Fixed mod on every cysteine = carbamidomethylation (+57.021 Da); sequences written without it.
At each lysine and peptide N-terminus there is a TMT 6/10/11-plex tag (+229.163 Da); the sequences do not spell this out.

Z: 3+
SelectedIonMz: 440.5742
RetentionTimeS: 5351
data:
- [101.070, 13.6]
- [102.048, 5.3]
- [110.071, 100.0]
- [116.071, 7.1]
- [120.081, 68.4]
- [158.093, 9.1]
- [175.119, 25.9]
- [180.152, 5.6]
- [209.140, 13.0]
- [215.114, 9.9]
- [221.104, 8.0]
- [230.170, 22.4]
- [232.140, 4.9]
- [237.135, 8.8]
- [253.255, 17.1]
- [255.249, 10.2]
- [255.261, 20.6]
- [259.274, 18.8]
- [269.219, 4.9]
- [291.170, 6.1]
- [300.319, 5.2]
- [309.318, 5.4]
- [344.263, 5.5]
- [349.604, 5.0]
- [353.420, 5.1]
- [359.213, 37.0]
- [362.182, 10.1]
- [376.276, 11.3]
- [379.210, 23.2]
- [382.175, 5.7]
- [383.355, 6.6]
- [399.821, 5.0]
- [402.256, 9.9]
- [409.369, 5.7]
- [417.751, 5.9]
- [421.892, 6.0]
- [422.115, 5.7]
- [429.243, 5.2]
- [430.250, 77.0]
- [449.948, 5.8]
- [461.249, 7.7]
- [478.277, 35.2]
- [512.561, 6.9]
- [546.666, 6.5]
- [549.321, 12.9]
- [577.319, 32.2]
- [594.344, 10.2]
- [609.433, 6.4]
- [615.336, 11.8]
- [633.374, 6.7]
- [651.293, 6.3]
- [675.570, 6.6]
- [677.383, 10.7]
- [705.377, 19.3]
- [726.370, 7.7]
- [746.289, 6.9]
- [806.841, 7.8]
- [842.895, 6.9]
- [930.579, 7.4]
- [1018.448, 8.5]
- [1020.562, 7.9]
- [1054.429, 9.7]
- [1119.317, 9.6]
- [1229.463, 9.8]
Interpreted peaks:
* 101.070 = Imm-Q
* 110.071 = Imm-H
* 120.081 = Imm-F
* 158.093 = y1-NH3
* 175.119 = y1
* 209.140 = internal-HV-CO
* 215.114 = y2-NH3
* 230.170 = tag ion
* 232.140 = y2
* 237.135 = internal-HV
* 359.213 = b1
* 362.182 = y3-NH3
* 379.210 = y3
* 402.256 = a2
* 430.250 = b2
* 461.249 = y4-NH3
* 478.277 = y4
* 549.321 = a3
* 577.319 = b3
* 615.336 = y5
* 677.383 = a4
* 705.377 = b4
* 726.370 = y6-NH3
Candidate: EAFQHVFGR
Reliability: firm, 99%
Molecular formula: C58[13C]4H91N16[15N]O15; Matched intensity: 64%; Backbone bonds with an ion: 8 of 8; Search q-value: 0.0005; Observed mass: 1318.701 Da; Order taken from the database: none

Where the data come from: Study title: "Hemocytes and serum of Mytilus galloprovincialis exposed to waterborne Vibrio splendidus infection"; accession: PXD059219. Source species: Mytilus galloprovincialis. Recorded for this sample: run type: fraction series; material: hemocytes; tmt mix: 5 control and 5 Vibrio splendidus infected pools; fraction: high pH fraction 6. Enzyme used for proteolysis: trypsin. The instrument was LTQ Orbitrap Elite.